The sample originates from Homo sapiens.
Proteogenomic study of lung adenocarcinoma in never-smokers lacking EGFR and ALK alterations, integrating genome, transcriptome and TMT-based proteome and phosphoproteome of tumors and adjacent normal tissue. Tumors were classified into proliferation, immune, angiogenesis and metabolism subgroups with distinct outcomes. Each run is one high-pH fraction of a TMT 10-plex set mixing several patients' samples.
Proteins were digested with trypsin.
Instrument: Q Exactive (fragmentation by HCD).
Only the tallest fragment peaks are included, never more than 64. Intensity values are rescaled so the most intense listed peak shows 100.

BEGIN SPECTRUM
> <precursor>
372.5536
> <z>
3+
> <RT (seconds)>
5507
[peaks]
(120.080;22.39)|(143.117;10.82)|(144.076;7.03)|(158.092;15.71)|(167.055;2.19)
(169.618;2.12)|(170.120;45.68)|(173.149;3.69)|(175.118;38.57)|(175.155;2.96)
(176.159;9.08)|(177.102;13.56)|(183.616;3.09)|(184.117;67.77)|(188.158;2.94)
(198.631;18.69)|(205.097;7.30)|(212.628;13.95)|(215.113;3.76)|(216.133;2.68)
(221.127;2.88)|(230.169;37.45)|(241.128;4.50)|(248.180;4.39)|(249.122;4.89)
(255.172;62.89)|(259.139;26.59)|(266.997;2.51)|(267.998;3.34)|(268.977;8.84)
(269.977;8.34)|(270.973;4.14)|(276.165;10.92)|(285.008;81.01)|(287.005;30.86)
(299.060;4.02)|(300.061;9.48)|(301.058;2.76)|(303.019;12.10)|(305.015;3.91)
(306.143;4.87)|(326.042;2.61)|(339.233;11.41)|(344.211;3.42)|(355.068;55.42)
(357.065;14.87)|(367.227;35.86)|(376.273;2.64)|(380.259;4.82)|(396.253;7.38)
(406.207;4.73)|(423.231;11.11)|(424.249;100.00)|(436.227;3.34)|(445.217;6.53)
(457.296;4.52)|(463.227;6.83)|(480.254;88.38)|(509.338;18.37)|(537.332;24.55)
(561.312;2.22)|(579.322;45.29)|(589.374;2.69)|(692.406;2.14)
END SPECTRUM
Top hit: [+229.1629]-HGIVGFTR
Confidence: 90%
Modifications: a TMT 6/10/11-plex tag on the N-terminus
Error: -5.4 ppm
Protein match: 15-hydroxyprostaglandin dehydrogenase [NAD(+)] (HPGD, P15428)
Protein's organism: Homo sapiens
Annotation: 120.080 -> imm. F, 158.092 -> y1-NH3+, 175.118 -> y1+, 177.102 -> GF-CO internal, 184.117 -> b1++, 205.097 -> GF internal, 212.628 -> b2++, 221.127 -> FT-CO internal, 230.169 -> cleaved tag, 249.122 -> FT internal, 259.139 -> y2-NH3+, 276.165 -> y2+, 306.143 -> GFT internal, 339.233 -> a1+, 367.227 -> b1+, 396.253 -> a2+, 406.207 -> y3-NH3+, 423.231 -> y3+, 424.249 -> b2+, 463.227 -> y4-NH3+, 480.254 -> y4+, 509.338 -> a3+, 537.332 -> b3+, 561.312 -> y5-H2O+, 579.322 -> y5+, 692.406 -> y6+